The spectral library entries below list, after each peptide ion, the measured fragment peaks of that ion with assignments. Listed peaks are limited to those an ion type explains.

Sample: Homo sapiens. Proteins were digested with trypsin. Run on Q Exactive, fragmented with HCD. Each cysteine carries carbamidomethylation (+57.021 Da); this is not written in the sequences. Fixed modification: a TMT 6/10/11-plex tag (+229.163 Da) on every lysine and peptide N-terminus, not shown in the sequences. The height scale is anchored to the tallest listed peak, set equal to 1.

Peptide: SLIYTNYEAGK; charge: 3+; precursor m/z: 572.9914
m_z:136.076 | I:0.907 | ion:Imm-Y / m_z:216.098 | I:0.057 | ion:TN internal / m_z:230.170 | I:0.414 | ion:intact tag
m_z:237.123 | I:0.018 | ion:YT-28 internal / m_z:247.107 | I:0.063 | ion:YT-18 internal / m_z:265.118 | I:0.102 | ion:YT internal
m_z:289.207 | I:0.042 | ion:a1 / m_z:293.113 | I:0.046 | ion:YE internal / m_z:317.202 | I:0.243 | ion:b1
m_z:376.276 | I:0.325 | ion:y1 / m_z:402.291 | I:0.123 | ion:a2 / m_z:412.276 | I:0.043 | ion:b2-18
m_z:430.286 | I:0.650 | ion:b2 / m_z:433.297 | I:0.737 | ion:y2 / m_z:504.334 | I:0.935 | ion:y3
m_z:515.375 | I:0.122 | ion:a3 / m_z:543.370 | I:1.000 | ion:b3 / m_z:615.366 | I:0.113 | ion:y4-18
m_z:633.376 | I:0.336 | ion:y4 / m_z:678.436 | I:0.063 | ion:a4 / m_z:706.434 | I:0.448 | ion:b4
m_z:789.471 | I:0.160 | ion:b5-18 / m_z:796.440 | I:0.058 | ion:y5 / m_z:807.480 | I:0.168 | ion:b5
m_z:893.529 | I:0.050 | ion:a6 / m_z:903.512 | I:0.057 | ion:b6-18 / m_z:921.524 | I:0.282 | ion:b6
m_z:1084.585 | I:0.018 | ion:b7
Certainty: confident

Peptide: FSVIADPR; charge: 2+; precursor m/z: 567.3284
m_z:120.081 | I:0.028 | ion:Imm-F / m_z:158.093 | I:0.046 | ion:y1-17 / m_z:175.119 | I:0.310 | ion:y1
m_z:230.170 | I:0.217 | ion:intact tag / m_z:254.161 | I:0.044 | ion:y2-18 / m_z:255.145 | I:0.096 | ion:y2-17
m_z:272.171 | I:1.000 | ion:y2 / m_z:349.244 | I:0.053 | ion:a1 / m_z:377.239 | I:0.101 | ion:b1
m_z:436.276 | I:0.030 | ion:a2 / m_z:446.260 | I:0.024 | ion:b2-18 / m_z:464.270 | I:0.163 | ion:b2
m_z:535.343 | I:0.076 | ion:a3 / m_z:545.328 | I:0.033 | ion:b3-18 / m_z:563.338 | I:0.150 | ion:b3
m_z:648.428 | I:0.019 | ion:a4 / m_z:676.423 | I:0.087 | ion:b4 / m_z:747.461 | I:0.053 | ion:b5
m_z:862.487 | I:0.217 | ion:b6
Certainty: confident

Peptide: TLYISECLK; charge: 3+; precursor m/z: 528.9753
m_z:133.043 | I:0.152 | ion:Imm-C(cam) / m_z:136.076 | I:0.213 | ion:Imm-Y / m_z:189.087 | I:0.050 | ion:SE-28 internal
m_z:199.071 | I:0.055 | ion:SE-18 internal / m_z:217.082 | I:0.071 | ion:SE internal / m_z:230.170 | I:0.531 | ion:intact tag
m_z:331.218 | I:0.245 | ion:b1 / m_z:376.276 | I:1.000 | ion:y1 / m_z:416.307 | I:0.109 | ion:a2
m_z:426.291 | I:0.045 | ion:b2-18 / m_z:444.302 | I:0.620 | ion:b2 / m_z:489.360 | I:0.452 | ion:y2
m_z:579.370 | I:0.204 | ion:a3 / m_z:607.365 | I:0.956 | ion:b3 / m_z:649.391 | I:0.360 | ion:y3
m_z:692.454 | I:0.050 | ion:a4 / m_z:720.450 | I:0.260 | ion:b4 / m_z:760.421 | I:0.044 | ion:y4-18
m_z:778.432 | I:0.055 | ion:y4 / m_z:789.471 | I:0.170 | ion:b5-18 / m_z:807.481 | I:0.126 | ion:b5
m_z:865.467 | I:0.078 | ion:y5 / m_z:908.523 | I:0.041 | ion:a6 / m_z:918.509 | I:0.031 | ion:b6-18
m_z:936.525 | I:0.060 | ion:b6
Certainty: confident

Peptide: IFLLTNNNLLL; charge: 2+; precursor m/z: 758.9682
m_z:120.081 | I:0.102 | ion:Imm-F / m_z:198.086 | I:0.032 | ion:TN-18 internal / m_z:201.098 | I:0.026 | ion:NN-28 internal
m_z:216.099 | I:0.023 | ion:TN internal / m_z:228.134 | I:0.042 | ion:NL internal / m_z:229.093 | I:0.111 | ion:NN internal
m_z:230.170 | I:0.330 | ion:intact tag / m_z:245.186 | I:0.031 | ion:y2 / m_z:315.259 | I:0.101 | ion:a1
m_z:330.141 | I:0.028 | ion:TNN internal / m_z:343.136 | I:0.025 | ion:NNN internal / m_z:343.254 | I:0.246 | ion:b1
m_z:462.330 | I:0.037 | ion:a2 / m_z:490.322 | I:0.412 | ion:b2 / m_z:575.411 | I:0.126 | ion:a3
m_z:603.406 | I:1.000 | ion:b3 / m_z:688.496 | I:0.031 | ion:a4 / m_z:716.490 | I:0.816 | ion:b4
m_z:799.525 | I:0.107 | ion:b5-18 / m_z:817.537 | I:0.315 | ion:b5 / m_z:931.580 | I:0.165 | ion:b6
m_z:1045.619 | I:0.126 | ion:b7 / m_z:1131.678 | I:0.032 | ion:a8 / m_z:1159.667 | I:0.077 | ion:b8
Certainty: confident

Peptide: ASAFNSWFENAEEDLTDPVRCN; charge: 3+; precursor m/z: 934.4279
m_z:120.081 | I:0.549 | ion:Imm-F / m_z:159.092 | I:0.430 | ion:Imm-W / m_z:201.124 | I:0.045 | ion:DL-28 internal
m_z:229.118 | I:0.081 | ion:DL internal / m_z:230.170 | I:0.558 | ion:intact tag / m_z:277.119 | I:0.076 | ion:FE internal
m_z:301.208 | I:0.068 | ion:b1 / m_z:353.230 | I:0.080 | ion:PVR internal / m_z:388.239 | I:0.115 | ion:b2
m_z:449.193 | I:0.124 | ion:y3 / m_z:459.278 | I:0.273 | ion:b3 / m_z:578.351 | I:0.042 | ion:a4
m_z:606.345 | I:0.208 | ion:b4 / m_z:628.288 | I:0.376 | ion:y5-17 / m_z:645.314 | I:1.000 | ion:y5
m_z:692.395 | I:0.064 | ion:a5 / m_z:720.387 | I:0.317 | ion:b5 / m_z:743.316 | I:0.042 | ion:y6-17
m_z:760.344 | I:0.091 | ion:y6 / m_z:779.425 | I:0.119 | ion:a6 / m_z:789.410 | I:0.212 | ion:b6-18
m_z:807.419 | I:0.512 | ion:b6 / m_z:861.387 | I:0.079 | ion:y7 / m_z:965.505 | I:0.166 | ion:a7
m_z:975.487 | I:0.081 | ion:b7-18 / m_z:993.501 | I:0.185 | ion:b7 / m_z:1089.502 | I:0.068 | ion:y9
Certainty: confident